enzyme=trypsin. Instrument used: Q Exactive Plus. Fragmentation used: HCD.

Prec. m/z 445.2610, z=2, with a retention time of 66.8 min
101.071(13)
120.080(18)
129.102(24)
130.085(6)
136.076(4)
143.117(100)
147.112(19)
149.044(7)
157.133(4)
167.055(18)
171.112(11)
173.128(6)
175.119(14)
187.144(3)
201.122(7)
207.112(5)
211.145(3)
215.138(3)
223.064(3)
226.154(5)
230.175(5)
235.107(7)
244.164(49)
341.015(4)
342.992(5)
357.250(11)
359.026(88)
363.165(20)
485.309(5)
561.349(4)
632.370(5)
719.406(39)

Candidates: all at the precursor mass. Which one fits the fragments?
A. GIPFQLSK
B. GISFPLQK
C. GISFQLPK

GISFQLPK, option C. In terms of matched b and y ions, the counts are 3 for A, 5 for B and 7 for C.

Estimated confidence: very strong, 99%
Matched peaks:
* 101.071 = Imm-Q
* 120.080 = Imm-F
* 129.102 = y1-H2O
* 130.085 = y1-NH3
* 143.117 = a2
* 147.112 = y1
* 171.112 = b2
* 173.128 = int. IS-CO
* 201.122 = int. IS
* 207.112 = int. SF-CO
* 211.145 = int. LP
* 226.154 = y2-H2O
* 235.107 = int. SF
* 244.164 = y2
* 357.250 = y3
* 363.165 = int. SFQ
* 485.309 = y4
* 632.370 = y5
* 719.406 = y6